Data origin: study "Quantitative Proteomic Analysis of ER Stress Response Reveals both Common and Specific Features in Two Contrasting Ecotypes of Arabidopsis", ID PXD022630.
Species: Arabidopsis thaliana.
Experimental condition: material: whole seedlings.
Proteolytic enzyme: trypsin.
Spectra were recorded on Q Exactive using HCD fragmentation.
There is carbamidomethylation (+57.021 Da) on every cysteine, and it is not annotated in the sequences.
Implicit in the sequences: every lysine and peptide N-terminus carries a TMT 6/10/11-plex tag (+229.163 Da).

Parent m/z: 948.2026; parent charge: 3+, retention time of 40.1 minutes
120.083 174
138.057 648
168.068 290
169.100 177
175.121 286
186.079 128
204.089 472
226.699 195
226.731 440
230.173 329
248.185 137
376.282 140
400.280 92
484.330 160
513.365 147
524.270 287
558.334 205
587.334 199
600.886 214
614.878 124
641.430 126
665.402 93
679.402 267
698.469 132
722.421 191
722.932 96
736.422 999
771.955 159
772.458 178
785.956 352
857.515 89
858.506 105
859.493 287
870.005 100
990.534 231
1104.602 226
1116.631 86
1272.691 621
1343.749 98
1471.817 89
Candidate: ELDKGNIENVPAPAIAIDYWR (good, 90%)
Explained intensity: 45%; Cleavages seen: 9 of 20; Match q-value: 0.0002; Neutral mass: 2841.586 Da
Marked peaks:
736.422 b9++
1272.691 y11
785.956 b10++
230.173 whole tag
524.270 y3
175.121 y1
679.402 b8++
1104.602 y9
558.334 b6++
587.334 b3
169.100 int PA
614.878 b7++
870.005 b12++